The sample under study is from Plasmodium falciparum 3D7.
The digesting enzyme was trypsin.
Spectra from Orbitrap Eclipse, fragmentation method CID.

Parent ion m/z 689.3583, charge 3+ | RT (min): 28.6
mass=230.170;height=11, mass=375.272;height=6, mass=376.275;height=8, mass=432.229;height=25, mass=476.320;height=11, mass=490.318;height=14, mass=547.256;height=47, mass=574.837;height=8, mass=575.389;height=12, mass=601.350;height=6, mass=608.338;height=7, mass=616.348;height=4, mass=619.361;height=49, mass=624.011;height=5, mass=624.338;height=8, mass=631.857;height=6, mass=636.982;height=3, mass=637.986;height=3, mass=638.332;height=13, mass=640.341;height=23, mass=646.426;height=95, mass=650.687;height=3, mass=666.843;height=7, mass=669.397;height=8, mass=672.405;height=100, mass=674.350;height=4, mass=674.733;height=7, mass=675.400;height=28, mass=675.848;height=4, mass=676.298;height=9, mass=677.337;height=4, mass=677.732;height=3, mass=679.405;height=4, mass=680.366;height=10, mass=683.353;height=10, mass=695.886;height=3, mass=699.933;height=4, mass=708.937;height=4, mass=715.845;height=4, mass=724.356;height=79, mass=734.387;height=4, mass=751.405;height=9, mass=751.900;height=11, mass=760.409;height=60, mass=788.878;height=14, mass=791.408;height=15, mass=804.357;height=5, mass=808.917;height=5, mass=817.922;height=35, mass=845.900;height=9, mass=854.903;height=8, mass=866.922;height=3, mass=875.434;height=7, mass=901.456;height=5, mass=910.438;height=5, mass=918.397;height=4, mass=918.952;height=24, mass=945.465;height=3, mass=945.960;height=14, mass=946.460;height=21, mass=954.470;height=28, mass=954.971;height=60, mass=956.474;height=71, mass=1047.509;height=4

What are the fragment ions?
y1 +K(tmt): 376.275
y2 +N: 490.318
y3 +E: 619.361
y4 +D: 734.387
y5 +G: 791.408
y6^2 +K(tmt): 574.837
y7^2 +N: 631.857
y8^2 +Q: 695.886
y9^2 +E: 760.409
y10^2 +D: 817.922
y11^2 +D: 875.434
b2 +(tmt)-SD: 432.229
b3 +D: 547.256
b4 +E: 676.298
b5 +Q: 804.357
b6 +N: 918.397
b7^2 +K(tmt): 638.332
b8^2 +G: 666.843
b9^2 +D: 724.356
b10^2 +E: 788.878
b11^2 +N: 845.900
y3-H2O: 601.350
y9-H2O^2: 751.405
y9-NH3^2: 751.900
y10-H2O^2: 808.917
y11-NH3^2: 866.922
b9-NH3^2: 715.845
parent-H2O^3: 683.353
intact tag: 230.170

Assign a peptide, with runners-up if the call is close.
(tmt)-SDDEQNK(tmt)GDENK(tmt), 99%

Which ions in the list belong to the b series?
b2, b3, b4, b5, b6, b7, b8, b9, b10 and b11.

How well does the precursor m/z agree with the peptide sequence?
By calculation the m/z is 689.3584, which means an error of -0.1 ppm.